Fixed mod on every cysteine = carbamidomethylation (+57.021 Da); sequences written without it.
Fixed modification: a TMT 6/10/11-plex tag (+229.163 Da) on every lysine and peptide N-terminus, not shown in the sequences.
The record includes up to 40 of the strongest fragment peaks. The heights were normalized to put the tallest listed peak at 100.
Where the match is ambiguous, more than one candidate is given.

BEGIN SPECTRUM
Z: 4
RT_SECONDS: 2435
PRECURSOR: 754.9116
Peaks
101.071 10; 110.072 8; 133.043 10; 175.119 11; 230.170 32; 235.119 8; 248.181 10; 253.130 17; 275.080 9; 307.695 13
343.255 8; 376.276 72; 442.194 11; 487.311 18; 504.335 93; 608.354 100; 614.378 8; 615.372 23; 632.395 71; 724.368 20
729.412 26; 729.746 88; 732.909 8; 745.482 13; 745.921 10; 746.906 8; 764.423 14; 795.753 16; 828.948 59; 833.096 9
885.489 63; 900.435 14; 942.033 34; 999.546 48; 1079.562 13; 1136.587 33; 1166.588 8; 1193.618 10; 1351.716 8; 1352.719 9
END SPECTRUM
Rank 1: EQEIEKPSQELLDCNLQQK
Reliability: very high, 99%
Lower-ranked matches: none found
Mods: only the fixed ones | Chemical formula: C121[13C]12H221N30[15N]3O43S | Error: +0.6 ppm | Bonds covered: 11 of 18 | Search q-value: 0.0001 | Observed mass: 3015.617 Da | Order taken from the database: E1-K6, P7-Q9
Peak labels: 101.071 -> Imm-Q, 133.043 -> Imm-C(cam), 230.170 -> intact tag, 275.080 -> int CN, 376.276 -> y1, 442.194 -> int PSQE, 487.311 -> y2-17, 504.335 -> y2, 608.354 -> b6^2+, 615.372 -> y3-17, 632.395 -> y3, 745.482 -> y4, 764.423 -> b9^2+, 828.948 -> b10^2+, 885.489 -> b11^2+, 942.033 -> b12^2+, 999.546 -> b13^2+, 1079.562 -> b14^2+, 1136.587 -> b15^2+

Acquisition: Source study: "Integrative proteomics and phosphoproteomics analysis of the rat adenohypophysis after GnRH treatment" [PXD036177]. The specimen is from Rattus norvegicus. Sample details: material: adenohypophysis; multiplexed conditions: negative control and GnRH (gonadorelin) treated. Proteins were digested with trypsin. The instrument in this experiment was Q Exactive HF; ions were fragmented by HCD.